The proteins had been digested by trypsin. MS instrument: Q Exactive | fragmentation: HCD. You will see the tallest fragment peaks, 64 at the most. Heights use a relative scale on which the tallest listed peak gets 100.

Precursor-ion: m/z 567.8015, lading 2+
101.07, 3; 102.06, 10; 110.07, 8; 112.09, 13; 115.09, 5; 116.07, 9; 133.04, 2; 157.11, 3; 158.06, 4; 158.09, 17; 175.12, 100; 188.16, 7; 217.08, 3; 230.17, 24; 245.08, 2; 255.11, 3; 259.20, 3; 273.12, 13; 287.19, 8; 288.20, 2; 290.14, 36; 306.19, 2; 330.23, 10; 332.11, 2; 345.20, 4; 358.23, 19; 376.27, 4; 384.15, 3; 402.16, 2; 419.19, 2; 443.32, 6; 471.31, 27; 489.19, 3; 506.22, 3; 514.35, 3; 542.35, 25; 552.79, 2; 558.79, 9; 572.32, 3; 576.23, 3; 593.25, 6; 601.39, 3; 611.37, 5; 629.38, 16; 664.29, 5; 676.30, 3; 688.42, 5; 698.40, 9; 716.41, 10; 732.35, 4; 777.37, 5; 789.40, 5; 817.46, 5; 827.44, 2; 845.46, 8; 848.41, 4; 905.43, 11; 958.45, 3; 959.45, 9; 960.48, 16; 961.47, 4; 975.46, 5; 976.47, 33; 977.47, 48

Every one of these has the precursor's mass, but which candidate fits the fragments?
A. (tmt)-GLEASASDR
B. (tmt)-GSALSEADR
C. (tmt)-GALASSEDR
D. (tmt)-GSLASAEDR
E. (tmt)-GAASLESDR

Option C.

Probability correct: 0.99
Fragment matches:
mz,ion
102.06,Imm-E
112.09,Imm-R-NH3
157.11,y1-H2O+
158.09,y1-NH3+
175.12,y1+
217.08,internal SE
230.17,cleaved tag
245.08,internal ED
259.20,a1+
273.12,y2-NH3+
287.19,b1+
290.14,y2+
330.23,a2+
332.11,internal SED
358.23,b2+
402.16,y3-NH3+
419.19,y3+
443.32,a3+
471.31,b3+
489.19,y4-NH3+
506.22,y4+
514.35,a4+
542.35,b4+
558.79,parent-H2O++
576.23,y5-NH3+
593.25,y5+
601.39,a5+
611.37,b5-H2O+
629.38,b5+
664.29,y6+
688.42,a6+
698.40,b6-H2O+
716.41,b6+
777.37,y7+
817.46,a7+
827.44,b7-H2O+
845.46,b7+
848.41,y8+
960.48,b8+